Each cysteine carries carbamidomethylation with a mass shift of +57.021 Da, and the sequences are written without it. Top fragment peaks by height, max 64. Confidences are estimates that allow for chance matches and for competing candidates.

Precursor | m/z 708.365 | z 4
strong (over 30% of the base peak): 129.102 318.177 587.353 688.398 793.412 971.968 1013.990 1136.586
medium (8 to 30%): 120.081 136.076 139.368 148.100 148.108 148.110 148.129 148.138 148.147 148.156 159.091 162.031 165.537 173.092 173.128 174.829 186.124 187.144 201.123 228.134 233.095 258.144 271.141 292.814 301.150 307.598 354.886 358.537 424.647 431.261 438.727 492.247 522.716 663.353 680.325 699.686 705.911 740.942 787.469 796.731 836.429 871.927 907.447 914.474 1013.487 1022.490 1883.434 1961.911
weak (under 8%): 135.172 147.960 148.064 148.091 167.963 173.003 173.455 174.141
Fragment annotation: 318.18 [y3+ +NGK], 431.26 [y4+ +I], 587.35 [y6+ +GV], 688.40 [y7+ +T], 787.47 [y8+ +V], 680.33 [b5+], 793.41 [b6+ +I], 1136.59 [b9+ +TLE], 871.93 [b14++], 907.45 [b15++ +A], 971.97 [b16++ +E], 1022.49 [b17++ +T], 129.10 [y1-H2O+], 186.12 [y2-H2O+], 301.15 [y3-NH3+], 438.73 [b7-H2O++], 1013.49 [b17-H2O++], 173.13 [int. TV-CO], 201.12 [int. TV], 228.13 [int. IN], 258.14 [int. EK], 492.25 [int. EKAY], 136.08 [imm Y], 159.09 [imm W], 1013.99 [b17-H2O++ M+1]
Peptide candidates:
* RHEAWITLEKAYEDAETVTGVINGK (probable, 90%)
Theoretical neutral mass: 2829.4297 Da; Bonds covered: 11 of 24; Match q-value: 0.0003; From protein: Small ribosomal subunit protein bS1 (rpsA, P0AG69); Organism: Escherichia coli

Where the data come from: Organism(s): Escherichia coli. Recorded for this sample: material: Fanconi anaemia monoubiquitin ligase complex; extract: SCX fractionation; fraction: SCX 25 to 28. The proteins were cleaved with trypsin. What were the spectra measured on? Q Exactive.